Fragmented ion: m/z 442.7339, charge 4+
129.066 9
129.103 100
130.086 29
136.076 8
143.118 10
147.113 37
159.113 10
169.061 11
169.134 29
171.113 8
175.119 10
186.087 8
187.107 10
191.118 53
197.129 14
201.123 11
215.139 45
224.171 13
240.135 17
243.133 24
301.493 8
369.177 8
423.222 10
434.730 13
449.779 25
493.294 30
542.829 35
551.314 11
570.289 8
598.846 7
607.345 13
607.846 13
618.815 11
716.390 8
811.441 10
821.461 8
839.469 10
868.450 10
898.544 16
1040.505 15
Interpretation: AFGQKPVGN[Deamidated]GPYKFEK (0.98)
PTMs: deamidation on N9 | Chemical formula: C83H122N20O23 | Theoretical neutral mass: 1766.8992 Da | Mass error: +4.1 ppm | Explained intensity: 44% | Bond coverage: 8 of 15 | Measured neutral mass: 1766.906 Da | Order not shown by the fragments: A1-K5, G8-N9, P11-Y12, F14-E15
Annotation:
129.066 9 n/a
129.103 100 y1-H2O
130.086 29 y1-NH3
136.076 8 imm. Y
143.118 10 n/a
147.113 37 y1
159.113 10 n/a
169.061 11 n/a
169.134 29 n/a
171.113 8 n/a
175.119 10 n/a
186.087 8 n/a
187.107 10 n/a
191.118 53 a2
197.129 14 n/a
201.123 11 n/a
215.139 45 n/a
224.171 13 n/a
240.135 17 n/a
243.133 24 n/a
301.493 8 n/a
369.177 8 int(PVGN[Deamidated])
423.222 10 y3
434.730 13 y7++
449.779 25 n/a
493.294 30 n/a
542.829 35 n/a
551.314 11 y4
570.289 8 y10++
598.846 7 n/a
607.345 13 n/a
607.846 13 n/a
618.815 11 y11++
716.390 8 n/a
811.441 10 y6
821.461 8 n/a
839.469 10 n/a
868.450 10 y7
898.544 16 n/a
1040.505 15 y9

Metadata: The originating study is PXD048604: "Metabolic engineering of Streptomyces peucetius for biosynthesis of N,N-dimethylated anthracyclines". This one is from Streptomyces peucetius subsp. caesius. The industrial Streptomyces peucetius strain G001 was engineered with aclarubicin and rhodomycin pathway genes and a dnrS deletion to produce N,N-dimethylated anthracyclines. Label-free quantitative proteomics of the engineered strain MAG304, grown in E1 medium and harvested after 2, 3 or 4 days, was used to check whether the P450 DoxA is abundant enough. enzyme=trypsin. For these measurements the instrument was Q Exactive HF and fragmentation was done by HCD.